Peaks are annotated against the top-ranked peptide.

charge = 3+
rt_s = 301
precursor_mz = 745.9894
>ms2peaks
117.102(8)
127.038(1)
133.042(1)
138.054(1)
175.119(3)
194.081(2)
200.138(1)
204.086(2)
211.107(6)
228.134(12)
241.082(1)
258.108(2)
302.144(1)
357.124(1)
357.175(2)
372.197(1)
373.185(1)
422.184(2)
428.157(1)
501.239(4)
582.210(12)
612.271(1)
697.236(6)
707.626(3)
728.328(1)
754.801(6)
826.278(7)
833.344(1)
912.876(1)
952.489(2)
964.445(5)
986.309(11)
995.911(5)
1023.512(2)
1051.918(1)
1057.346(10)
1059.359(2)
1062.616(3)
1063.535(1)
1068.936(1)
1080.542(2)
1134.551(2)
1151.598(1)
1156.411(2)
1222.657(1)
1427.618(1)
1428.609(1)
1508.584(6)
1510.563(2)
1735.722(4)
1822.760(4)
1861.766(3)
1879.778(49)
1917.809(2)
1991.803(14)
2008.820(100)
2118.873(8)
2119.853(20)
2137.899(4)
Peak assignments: Imm-C(cam) 133.04; y1 175.12; a2 200.14; b2-NH3 211.11; b2 228.13; internal-QE 258.11; b3 357.18; internal-GSAR 372.20; y3 422.18; y4 582.21; y5 697.24; y13^2 754.80; y6 826.28; y7 986.31; y18-H2O^2 995.91; y8 1057.35; y19^2 1068.94; b11 1080.54; y9 1156.41; y13 1508.58; y15 1735.72; y16 1822.76; y17-H2O 1861.77; y17 1879.78; y18-NH3 1991.80; y18 2008.82; y19-H2O 2118.87; y19-NH3 2119.85
Candidate sequences:
1. VQEGSARPPSAVAC(cam)EDC(cam)SC(cam)R (99%)
Mods: carbamidomethylation on C14, carbamidomethylation on C17 and carbamidomethylation on C19
Molecular formula: C86H142N30O34S3
Calculated monoisotopic mass: 2234.9467 Da
Share of listed intensity explained: 83%
Measured neutral mass: 2234.946 Da

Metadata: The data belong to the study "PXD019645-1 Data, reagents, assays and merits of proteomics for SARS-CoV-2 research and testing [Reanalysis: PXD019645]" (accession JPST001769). The data also served to build spectral libraries for DIA and PRM assays of SARS-CoV-2 proteins. Digestion was done with trypsin. The instrument in this experiment was Orbitrap Fusion Lumos.